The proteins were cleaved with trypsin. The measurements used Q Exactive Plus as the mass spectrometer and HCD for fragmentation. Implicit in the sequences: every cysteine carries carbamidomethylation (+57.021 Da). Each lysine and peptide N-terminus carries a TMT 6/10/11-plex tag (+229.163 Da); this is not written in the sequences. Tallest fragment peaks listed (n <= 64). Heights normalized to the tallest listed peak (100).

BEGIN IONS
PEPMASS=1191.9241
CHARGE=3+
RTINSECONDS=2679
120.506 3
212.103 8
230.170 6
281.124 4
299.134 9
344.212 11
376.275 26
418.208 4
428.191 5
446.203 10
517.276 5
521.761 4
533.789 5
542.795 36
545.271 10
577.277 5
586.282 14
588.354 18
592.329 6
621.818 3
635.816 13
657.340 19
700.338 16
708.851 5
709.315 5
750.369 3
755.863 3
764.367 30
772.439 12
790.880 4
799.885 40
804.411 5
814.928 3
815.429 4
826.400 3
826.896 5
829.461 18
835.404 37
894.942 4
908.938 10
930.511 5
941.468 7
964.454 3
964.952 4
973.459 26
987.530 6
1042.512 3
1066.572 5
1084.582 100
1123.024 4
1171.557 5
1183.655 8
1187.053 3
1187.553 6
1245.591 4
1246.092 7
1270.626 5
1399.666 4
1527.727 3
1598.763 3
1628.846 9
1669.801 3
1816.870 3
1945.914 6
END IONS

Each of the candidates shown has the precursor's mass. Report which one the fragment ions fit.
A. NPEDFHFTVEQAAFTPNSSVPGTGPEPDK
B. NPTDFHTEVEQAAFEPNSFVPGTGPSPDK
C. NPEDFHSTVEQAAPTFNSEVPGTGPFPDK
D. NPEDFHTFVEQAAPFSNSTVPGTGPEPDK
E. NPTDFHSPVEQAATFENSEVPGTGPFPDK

Candidate B. The b and y ion matches total 3 for A, 35 for B, 3 for C, 3 for D and 6 for E.

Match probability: 0.99
Annotated peaks: 212.103: int(PN), 230.170: cleaved tag, 281.124: int(PNS-H2O), 299.134: int(PNS), 344.212: b1, 376.275: y1, 418.208: int(QAAF), 446.203: int(PNSF), 521.761: b7++, 533.789: y9-H2O++, 542.795: y9++, 545.271: int(PNSFV), 577.277: b8-H2O++, 586.282: b8++, 588.354: y3, 592.329: y10++, 635.816: b9++, 657.340: b4, 700.338: b10++, 764.367: b11++, 772.439: y5, 790.880: b12-H2O++, 799.885: b12++, 804.411: b5, 814.928: y14++, 815.429: y14++ 13C, 826.400: b13-H2O++, 826.896: b13-NH3++, 829.461: y6, 835.404: b13++, 908.938: b14++, 930.511: y7, 941.468: b6, 964.454: b15-H2O++, 964.952: b15-NH3++, 973.459: b15++, 987.530: y8, 1042.512: b7, 1066.572: y9-H2O, 1084.582: y9, 1171.557: b8, 1183.655: y10, 1187.053: b19-H2O++, 1187.553: b19-NH3++, 1245.591: b20++, 1246.092: b20++ 13C, 1270.626: b9, 1399.666: b10, 1527.727: b11, 1598.763: b12, 1628.846: y14, 1669.801: b13, 1816.870: b14, 1945.914: b15